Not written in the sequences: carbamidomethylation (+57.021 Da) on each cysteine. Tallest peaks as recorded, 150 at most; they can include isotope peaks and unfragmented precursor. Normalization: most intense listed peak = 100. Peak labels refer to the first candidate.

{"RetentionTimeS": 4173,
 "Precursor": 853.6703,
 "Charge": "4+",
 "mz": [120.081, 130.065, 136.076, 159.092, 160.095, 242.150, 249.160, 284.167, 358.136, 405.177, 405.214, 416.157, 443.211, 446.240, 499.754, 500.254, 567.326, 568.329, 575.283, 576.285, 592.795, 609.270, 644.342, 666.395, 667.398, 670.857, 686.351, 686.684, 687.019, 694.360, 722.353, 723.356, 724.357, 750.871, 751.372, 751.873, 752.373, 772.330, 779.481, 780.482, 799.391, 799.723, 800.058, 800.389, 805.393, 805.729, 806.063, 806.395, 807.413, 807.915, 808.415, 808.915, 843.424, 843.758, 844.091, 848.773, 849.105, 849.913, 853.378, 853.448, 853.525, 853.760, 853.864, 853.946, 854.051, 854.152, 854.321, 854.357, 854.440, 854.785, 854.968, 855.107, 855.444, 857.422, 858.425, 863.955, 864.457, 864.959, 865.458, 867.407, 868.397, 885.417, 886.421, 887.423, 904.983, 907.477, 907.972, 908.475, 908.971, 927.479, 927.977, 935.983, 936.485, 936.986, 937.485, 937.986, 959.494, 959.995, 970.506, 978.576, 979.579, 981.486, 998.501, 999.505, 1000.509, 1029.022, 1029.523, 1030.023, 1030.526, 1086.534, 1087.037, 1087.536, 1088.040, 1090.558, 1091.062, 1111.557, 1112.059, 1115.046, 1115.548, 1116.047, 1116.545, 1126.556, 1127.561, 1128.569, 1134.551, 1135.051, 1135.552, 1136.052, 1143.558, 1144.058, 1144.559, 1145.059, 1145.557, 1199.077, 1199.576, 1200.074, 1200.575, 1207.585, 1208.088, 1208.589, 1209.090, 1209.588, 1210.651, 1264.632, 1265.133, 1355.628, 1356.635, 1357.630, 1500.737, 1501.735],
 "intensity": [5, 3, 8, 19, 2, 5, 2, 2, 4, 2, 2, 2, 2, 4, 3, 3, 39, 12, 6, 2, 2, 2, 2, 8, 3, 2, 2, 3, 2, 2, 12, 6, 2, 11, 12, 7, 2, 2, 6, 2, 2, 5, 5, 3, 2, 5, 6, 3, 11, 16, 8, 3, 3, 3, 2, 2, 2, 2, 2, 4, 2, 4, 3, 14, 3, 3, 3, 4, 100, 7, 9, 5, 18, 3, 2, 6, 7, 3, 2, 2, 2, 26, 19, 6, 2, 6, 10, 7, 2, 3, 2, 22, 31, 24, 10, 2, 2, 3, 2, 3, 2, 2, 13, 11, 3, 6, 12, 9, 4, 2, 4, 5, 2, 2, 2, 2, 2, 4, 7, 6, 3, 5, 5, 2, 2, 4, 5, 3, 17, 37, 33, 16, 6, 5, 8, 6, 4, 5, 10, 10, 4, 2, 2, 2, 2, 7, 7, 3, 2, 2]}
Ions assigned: y5 = 567.326 | y5^2 = 284.167 | y6 = 666.395 | y7 = 779.481 | y9 = 978.576 | y12^2 = 670.857 | y13 = 1500.737 | y13^2 = 750.871 | y14^2 = 807.413 | y15^2 = 863.955 | y16^2 = 907.477 | y17^2 = 935.983 | y18^2 = 1029.022 | y18^3 = 686.351 | y19^2 = 1086.534 | y20^2 = 1115.046 | y21^2 = 1143.558 | y22^2 = 1207.585 | y22^3 = 805.393 | b4 = 446.240 | b5 = 575.283 | b6 = 722.353 | b7 = 885.417 | b8 = 998.501 | b9 = 1126.556 | b12 = 1355.628 | y21-CH4SO^2 = 1111.557 | y21-H2O^2 = 1134.551 | y21-NH3^2 = 1135.051 | y22-NH3^2 = 1199.077 | b7-H2O = 867.407 | b7-NH3 = 868.397 | a6 = 694.360 | a7 = 857.422 | a8 = 970.506 | int IQ = 242.150 | int QGGD = 358.136 | int FQE = 405.177 | int YIQ = 405.214 | int GGDW = 416.157 | F immonium = 120.081 | Y immonium = 136.076 | W immonium = 159.092 | W immonium+i = 160.095 | y5+i = 568.329 | b5+i = 576.285 | y6+i = 667.398 | y18^3+i = 686.684 | y18^3+2i = 687.019 | b6+i = 723.356 | b6+2i = 724.357 | y13^2+i = 751.372 | y13^2+2i = 751.873 | y13^2+3i = 752.373 | y7+i = 780.482 | y22^3+i = 805.729 | y22^3+2i = 806.063 | y22^3+3i = 806.395 | y14^2+i = 807.915 | y14^2+2i = 808.415 | y14^2+3i = 808.915 | a7+i = 858.425 | y15^2+i = 864.457 | y15^2+2i = 864.959 | y15^2+3i = 865.458 | b7+i = 886.421 | b7+2i = 887.423 | y16^2+i = 907.972 | y16^2+2i = 908.475 | y16^2+3i = 908.971 | y17^2+i = 936.485 | y17^2+2i = 936.986 | y17^2+3i = 937.485 | y9+i = 979.579 | b8+i = 999.505 | b8+2i = 1000.509 | y18^2+i = 1029.523 | y18^2+2i = 1030.023 | y18^2+3i = 1030.526 | y19^2+i = 1087.037 | y19^2+2i = 1087.536 | y19^2+3i = 1088.040 | y21-CH4SO^2+i = 1112.059 | y20^2+i = 1115.548 | y20^2+2i = 1116.047 | y20^2+3i = 1116.545 | b9+i = 1127.561 | b9+2i = 1128.569 | y21-NH3^2+i = 1135.552 | y21-NH3^2+2i = 1136.052 | y21^2+i = 1144.058 | y21^2+2i = 1144.559 | y21^2+3i = 1145.059 | y22-NH3^2+i = 1199.576 | y22-NH3^2+2i = 1200.074 | y22-NH3^2+3i = 1200.575 | y22^2+i = 1208.088 | y22^2+2i = 1208.589 | y22^2+3i = 1209.090 | b12+i = 1356.635 | b12+2i = 1357.630 | y13+i = 1501.735
Hits:
1. LGFQEFYIQGGDWGSLICTNM[+15.9949]AQLVPSHVK - 0.99
PTMs: oxidation on M21
Molecular formula: C154H231N39O45S2
Matched intensity: 74%
Bonds covered: 19 of 29
Protein: Epoxide hydrolase 1 (EPHX1, P07099)
Location: 215-244
Organism: Homo sapiens
Precursor neutral mass: 3410.652 Da
Order not fixed by the main ion series: L1-Q4, T19-M21, A22-Q23, P26-K30

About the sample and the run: The material is from Homo sapiens. Sample conditions: clinical group: histologically normal; time: adult; material: adrenal gland; extract: SDS-PAGE gel protein fractionation; method: gel fractionation, LTQ Orbitrap Velos; fraction: 07. Protease: trypsin. Dissociation method: HCD.